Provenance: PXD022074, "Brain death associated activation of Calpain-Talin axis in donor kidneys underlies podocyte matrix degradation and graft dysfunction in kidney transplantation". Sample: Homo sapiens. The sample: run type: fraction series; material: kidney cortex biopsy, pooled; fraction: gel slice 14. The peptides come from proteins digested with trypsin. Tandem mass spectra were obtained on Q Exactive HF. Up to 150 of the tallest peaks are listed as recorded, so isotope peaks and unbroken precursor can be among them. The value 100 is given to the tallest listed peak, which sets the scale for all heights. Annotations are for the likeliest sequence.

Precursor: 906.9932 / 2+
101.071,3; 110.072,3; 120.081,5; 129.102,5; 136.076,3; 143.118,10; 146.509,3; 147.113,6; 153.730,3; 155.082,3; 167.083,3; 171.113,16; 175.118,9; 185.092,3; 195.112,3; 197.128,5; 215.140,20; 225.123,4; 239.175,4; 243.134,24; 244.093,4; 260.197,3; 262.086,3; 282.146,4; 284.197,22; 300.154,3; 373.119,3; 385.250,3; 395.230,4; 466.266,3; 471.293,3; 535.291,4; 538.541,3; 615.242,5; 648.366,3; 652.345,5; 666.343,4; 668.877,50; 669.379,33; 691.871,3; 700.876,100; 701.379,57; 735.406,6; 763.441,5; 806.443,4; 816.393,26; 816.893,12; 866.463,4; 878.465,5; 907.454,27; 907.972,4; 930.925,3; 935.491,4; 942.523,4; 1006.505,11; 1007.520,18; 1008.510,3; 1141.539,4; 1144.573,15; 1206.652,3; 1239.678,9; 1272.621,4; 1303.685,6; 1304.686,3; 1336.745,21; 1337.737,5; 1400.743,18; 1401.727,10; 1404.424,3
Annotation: {"147.113": "y1 +K", "260.197": "y2 +L", "535.291": "y4 +M(+15.99)Q", "735.406": "y6 +SL", "806.443": "y7 +A", "935.491": "y8 +E", "1303.685": "y12", "652.345": "y12²⁺", "1400.743": "y13 +P", "700.876": "y13²⁺", "171.113": "b2 +GL", "284.197": "b3 +L", "129.102": "y1-H2O", "471.293": "y4-CH4SO", "942.523": "y9-CH4SO", "1336.745": "y13-CH4SO", "668.877": "y13-CH4SO²⁺", "691.871": "y13-H2O²⁺", "395.230": "b4-H2O", "143.118": "a2", "167.083": "internal PS-H2O", "185.092": "internal PS", "195.112": "internal PP", "215.140": "internal LE-CO", "225.123": "internal LE-H2O", "243.134": "internal LE", "282.146": "internal PPS", "466.266": "internal PPSLA", "101.071": "Q immonium", "669.379": "y13-CH4SO²⁺ iso1", "701.379": "y13²⁺ iso1", "1304.686": "y12 iso1", "1337.737": "y13-CH4SO iso1"}
Ranking:
1. GLLEPPSLAEASLM(+15.99)QLK (prob. 99%)
Mods: oxidation on M14 | Molecular formula: C80H137N19O26S | Calculated monoisotopic mass: 1811.9703 Da | Precursor error: +0.9 ppm | Explained intensity: 66% | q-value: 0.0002 | Protein match: Hydroxyproline dehydrogenase (PRODH2, Q9UF12) | Position in protein: 144-160 | Observed mass: 1811.972 Da | Order not fixed by the main ion series: G1-L2, P6-A9, S12-L13, M14-Q15